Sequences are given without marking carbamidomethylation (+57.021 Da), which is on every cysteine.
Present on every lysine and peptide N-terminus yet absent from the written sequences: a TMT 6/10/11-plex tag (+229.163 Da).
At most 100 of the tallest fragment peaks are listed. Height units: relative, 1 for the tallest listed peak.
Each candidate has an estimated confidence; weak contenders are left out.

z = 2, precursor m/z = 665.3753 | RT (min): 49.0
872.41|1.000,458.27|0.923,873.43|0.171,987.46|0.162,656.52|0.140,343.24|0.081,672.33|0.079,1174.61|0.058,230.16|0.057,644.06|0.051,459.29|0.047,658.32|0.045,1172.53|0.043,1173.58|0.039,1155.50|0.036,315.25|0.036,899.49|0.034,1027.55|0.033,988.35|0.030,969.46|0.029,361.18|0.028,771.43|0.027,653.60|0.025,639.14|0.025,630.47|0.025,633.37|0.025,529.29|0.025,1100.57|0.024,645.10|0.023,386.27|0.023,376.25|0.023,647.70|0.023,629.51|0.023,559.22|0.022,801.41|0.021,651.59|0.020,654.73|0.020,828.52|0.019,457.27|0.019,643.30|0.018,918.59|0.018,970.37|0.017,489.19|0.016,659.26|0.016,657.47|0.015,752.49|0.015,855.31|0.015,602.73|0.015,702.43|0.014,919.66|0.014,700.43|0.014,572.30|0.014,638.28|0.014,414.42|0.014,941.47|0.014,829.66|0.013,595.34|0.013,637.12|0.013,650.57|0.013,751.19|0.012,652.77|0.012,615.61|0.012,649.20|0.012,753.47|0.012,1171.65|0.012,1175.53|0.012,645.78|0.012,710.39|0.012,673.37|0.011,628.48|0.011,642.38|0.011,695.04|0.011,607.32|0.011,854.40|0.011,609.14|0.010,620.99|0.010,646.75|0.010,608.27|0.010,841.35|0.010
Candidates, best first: {"LDAELGAQQR": "firm"}
Elemental formula: C53[13C]4H97N16[15N]O19 | Monoisotopic mass: 1328.7251 Da | Precursor error: +8.2 ppm | Matched intensity: 74% | Backbone bonds with an ion: 8 of 9 | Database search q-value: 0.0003 | Protein: Synemin (SYNM, O15061) | Residues: 109-118 | Measured neutral mass: 1328.736 Da
Fragment ions: 315.25 a1, 343.24 b1, 458.27 b2, 459.29 b2 isotope, 529.29 b3, 559.22 y5, 630.47 a4, 656.52 prec-H2O++, 658.32 b4, 659.26 b4 isotope, 672.33 y6, 673.37 y6 isotope, 771.43 b5, 801.41 y7, 872.41 y8, 873.43 y8 isotope, 899.49 b7, 969.46 y9-H2O, 970.37 y9-H2O isotope, 987.46 y9, 988.35 y9 isotope, 1027.55 b8, 1155.50 b9

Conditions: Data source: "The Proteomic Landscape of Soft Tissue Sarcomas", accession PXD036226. The sample material stems from Homo sapiens. Sample conditions: material: formalin-fixed paraffin-embedded tumour tissue; clinical group: soft tissue sarcoma; mixed: 10 sarcoma patient samples plus pooled reference; fraction: high-pH fraction 05. Proteolysis was carried out with trypsin. The measurements used Orbitrap Fusion Lumos as the mass spectrometer and CID for fragmentation. Expect fragment mass errors of up to 0.5 m/z.